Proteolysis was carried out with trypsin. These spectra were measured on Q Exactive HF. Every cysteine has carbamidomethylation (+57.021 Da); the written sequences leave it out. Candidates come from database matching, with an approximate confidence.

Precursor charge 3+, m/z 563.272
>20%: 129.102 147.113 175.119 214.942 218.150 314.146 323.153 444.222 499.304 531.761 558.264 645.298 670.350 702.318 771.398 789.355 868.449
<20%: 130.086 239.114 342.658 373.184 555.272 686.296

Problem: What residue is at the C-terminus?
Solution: K = lysine.

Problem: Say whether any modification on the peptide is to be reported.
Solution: None to report.

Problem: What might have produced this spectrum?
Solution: RDTANSGSQTSEHVAK [confident, 99%]

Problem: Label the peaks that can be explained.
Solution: 147.11: y1+, 218.15: y2+, 670.35: y6+, 771.40: y7+, 373.18: b3+, 444.22: b4+, 558.26: b5+, 645.30: b6+, 323.15: b6++, 702.32: b7+, 789.36: b8+, 686.30: b13++, 129.10: y1-H2O+, 130.09: y1-NH3+, 314.15: b6-H2O++, 342.66: b7-H2O++

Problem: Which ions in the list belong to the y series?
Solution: y1, y2, y6 and y7.